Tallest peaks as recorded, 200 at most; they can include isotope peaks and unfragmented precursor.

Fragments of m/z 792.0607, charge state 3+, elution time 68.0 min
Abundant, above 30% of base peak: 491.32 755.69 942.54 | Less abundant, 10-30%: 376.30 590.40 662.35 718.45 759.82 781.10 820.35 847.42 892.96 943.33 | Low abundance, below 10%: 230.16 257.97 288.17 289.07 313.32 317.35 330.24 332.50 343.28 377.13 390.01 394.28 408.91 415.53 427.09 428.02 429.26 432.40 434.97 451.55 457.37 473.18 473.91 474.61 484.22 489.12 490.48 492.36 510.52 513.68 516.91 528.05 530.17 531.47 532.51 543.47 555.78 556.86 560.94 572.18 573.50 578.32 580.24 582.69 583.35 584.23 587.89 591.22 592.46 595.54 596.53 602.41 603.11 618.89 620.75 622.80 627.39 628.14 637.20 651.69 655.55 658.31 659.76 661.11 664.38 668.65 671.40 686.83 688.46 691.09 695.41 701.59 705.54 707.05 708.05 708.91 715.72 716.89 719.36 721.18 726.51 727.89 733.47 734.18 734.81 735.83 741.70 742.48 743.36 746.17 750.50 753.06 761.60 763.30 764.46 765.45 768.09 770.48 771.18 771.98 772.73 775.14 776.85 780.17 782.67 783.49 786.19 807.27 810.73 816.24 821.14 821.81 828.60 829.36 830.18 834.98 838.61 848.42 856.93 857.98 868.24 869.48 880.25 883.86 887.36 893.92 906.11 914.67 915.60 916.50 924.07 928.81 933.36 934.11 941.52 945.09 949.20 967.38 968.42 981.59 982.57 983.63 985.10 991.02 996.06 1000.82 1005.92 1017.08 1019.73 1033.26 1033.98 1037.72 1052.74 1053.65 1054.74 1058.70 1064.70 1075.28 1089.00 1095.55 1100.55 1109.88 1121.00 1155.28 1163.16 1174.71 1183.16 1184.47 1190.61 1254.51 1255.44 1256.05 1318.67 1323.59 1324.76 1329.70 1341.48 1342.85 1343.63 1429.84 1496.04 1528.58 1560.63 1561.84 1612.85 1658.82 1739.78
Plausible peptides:
- [TMT6plex]-C[Carbamidomethyl]STEIFSEASWEQVDK[TMT6plex] | confident, 99%
Modifications: a TMT 6/10/11-plex tag on the N-terminus, carbamidomethylation on C1 and a TMT 6/10/11-plex tag on K16; Molecular formula: C98[13C]8H162N22[15N]2O35S; Theoretical neutral mass: 2373.1564 Da; Intensity explained: 37%; Backbone bonds with an ion: 10 of 15; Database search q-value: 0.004
Ions assigned: 376.30 -> y1; 491.32 -> y2; 492.36 -> y2 isotope; 578.32 -> b3; 590.40 -> y3; 591.22 -> y3 isotope; 628.14 -> b9++; 662.35 -> b10-H2O++; 671.40 -> b10++; 718.45 -> y4; 719.36 -> y4 isotope; 755.69 -> b11-H2O++; 820.35 -> b5; 847.42 -> y5; 848.42 -> y5 isotope; 892.96 -> b13++; 942.54 -> b14++; 1054.74 -> b7; 1254.51 -> b9; 1255.44 -> b9 isotope; 1341.48 -> b10

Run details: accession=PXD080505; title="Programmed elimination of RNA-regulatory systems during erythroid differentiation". The study's record names Homo sapiens and Mus musculus. Sample details: material: sorted blood reticulocytes; method: TMT multiplexed, SPS-MS3 with FAIMS; fraction: BPRP fraction 12. Digest: trypsin. The fragmentation method was CID. Fragments were measured at unit resolution, so match them within 0.5 m/z.